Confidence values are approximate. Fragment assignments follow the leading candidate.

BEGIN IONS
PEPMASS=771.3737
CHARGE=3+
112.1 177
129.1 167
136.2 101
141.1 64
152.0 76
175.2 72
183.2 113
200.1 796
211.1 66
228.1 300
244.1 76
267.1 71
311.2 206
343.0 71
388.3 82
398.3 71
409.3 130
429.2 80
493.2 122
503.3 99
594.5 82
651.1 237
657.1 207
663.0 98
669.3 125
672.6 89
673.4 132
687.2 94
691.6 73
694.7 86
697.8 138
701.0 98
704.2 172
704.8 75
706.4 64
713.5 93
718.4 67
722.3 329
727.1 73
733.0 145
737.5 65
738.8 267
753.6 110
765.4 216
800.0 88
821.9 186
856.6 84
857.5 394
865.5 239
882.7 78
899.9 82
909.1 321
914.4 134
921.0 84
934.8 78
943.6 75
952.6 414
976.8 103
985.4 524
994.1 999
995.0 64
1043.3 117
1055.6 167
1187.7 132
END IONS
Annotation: 129.1 -> y1-H2O, 200.1 -> a2, 211.1 -> b2-NH3, 228.1 -> b2, 311.2 -> b3-H3PO4, 388.3 -> y3, 398.3 -> b4-H3PO4, 409.3 -> b3, 503.3 -> y4, 594.5 -> y10(2+), 651.1 -> y11(2+), 738.8 -> parent-H3PO4(3+), 821.9 -> y14(2+), 856.6 -> b16-H3PO4(2+) or y15-H2O(2+), 857.5 -> y7, 865.5 -> y15(2+), 909.1 -> y16(2+), 914.4 -> b9-H3PO4 or b17-H3PO4(2+), 943.6 -> y17-H2O(2+), 952.6 -> y17(2+), 985.4 -> y8, 994.1 -> y18-H3PO4(2+), 1043.3 -> y18(2+), 1187.7 -> y10
Match: NLT(ph)SSSLNDISDKPEKDQLK 0.75; else NLTS(ph)SSLNDISDKPEKDQLK 0.10; else NLTSS(ph)SLNDISDKPEKDQLK 0.05
Positional isomers that this scan does not fully resolve.
Taxon: Homo sapiens

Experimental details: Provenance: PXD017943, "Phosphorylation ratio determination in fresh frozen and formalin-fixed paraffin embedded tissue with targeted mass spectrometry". Sample origin: Homo sapiens. Sample conditions: material: fresh frozen brain tissue; clinical group: glioblastoma multiforme. MS instrument: Orbitrap Fusion Lumos. Fragment tolerance: 0.5 m/z.